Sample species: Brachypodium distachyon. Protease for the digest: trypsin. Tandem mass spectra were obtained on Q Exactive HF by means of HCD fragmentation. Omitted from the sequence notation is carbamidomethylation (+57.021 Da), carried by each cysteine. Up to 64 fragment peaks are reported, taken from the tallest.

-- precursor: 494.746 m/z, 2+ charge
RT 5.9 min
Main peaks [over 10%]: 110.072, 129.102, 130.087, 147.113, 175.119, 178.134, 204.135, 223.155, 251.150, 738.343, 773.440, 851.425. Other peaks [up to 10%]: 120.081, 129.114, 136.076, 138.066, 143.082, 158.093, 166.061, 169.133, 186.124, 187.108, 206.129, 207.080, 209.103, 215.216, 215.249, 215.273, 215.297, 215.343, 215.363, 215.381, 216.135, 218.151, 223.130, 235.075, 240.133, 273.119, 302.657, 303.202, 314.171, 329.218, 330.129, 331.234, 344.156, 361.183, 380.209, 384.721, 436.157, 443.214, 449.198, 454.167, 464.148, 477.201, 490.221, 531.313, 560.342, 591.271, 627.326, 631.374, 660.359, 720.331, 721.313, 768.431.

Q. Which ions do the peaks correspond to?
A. 110.07 [Imm-H]; 223.16 [a2]; 738.34 [y6]; 251.15 [b2]; 175.12 [y1]; 851.43 [y7]; 591.27 [y5]; 380.21 [b3-H2O]; 361.18 [y3]; 158.09 [y1-NH3]; 720.33 [y6-H2O]; 120.08 [Imm-F]; 344.16 [y3-NH3]; 273.12 [y2-NH3]; 129.11 [Imm-R]; 490.22 [y4]; 721.31 [y6-NH3]

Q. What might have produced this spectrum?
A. HIFTEADR
Chance of being right: 99%
Alternatives: none

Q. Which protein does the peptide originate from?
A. (S)-2-hydroxy-acid oxidase (LOC100842068, I1GMI4), residues 354 to 361.

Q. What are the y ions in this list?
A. y1, y3, y4, y5, y6 and y7.

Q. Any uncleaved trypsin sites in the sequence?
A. Zero.